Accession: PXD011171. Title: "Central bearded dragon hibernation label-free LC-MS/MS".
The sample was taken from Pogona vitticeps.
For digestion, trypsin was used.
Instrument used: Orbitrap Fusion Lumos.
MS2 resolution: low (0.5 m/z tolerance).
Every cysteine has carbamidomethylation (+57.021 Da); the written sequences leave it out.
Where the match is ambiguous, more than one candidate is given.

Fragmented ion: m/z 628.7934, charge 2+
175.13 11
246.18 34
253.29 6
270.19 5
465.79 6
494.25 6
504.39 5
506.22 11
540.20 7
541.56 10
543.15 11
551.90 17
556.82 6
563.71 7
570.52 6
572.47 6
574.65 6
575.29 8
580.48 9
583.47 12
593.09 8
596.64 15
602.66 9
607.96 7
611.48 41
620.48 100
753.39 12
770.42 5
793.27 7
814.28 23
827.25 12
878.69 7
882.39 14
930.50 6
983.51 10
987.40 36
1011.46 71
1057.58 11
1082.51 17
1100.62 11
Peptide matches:
1. LRGHCEEEAR (confidence 0.99)
Molecular formula: C49H81N19O18S | Calculated monoisotopic mass: 1255.5728 Da | Matched intensity: 43% | Bond coverage: 8 of 9 | Protein's organism: Pogona vitticeps | Measured neutral mass: 1255.572 Da | Order not shown by the fragments: C5-E6
Peaks accounted for: y1 = 175.13; y2 = 246.18; b2-NH3 = 253.29; b2 = 270.19; y7(2+) = 465.79; y8(2+) = 494.25; y4 = 504.39; b8(2+) = 506.22; y9(2+) = 572.47; b6 = 753.39; y6 = 793.27; b7 = 882.39; y7 = 930.50; a8 = 983.51; y8 = 987.40; b8 = 1011.46; b9 = 1082.51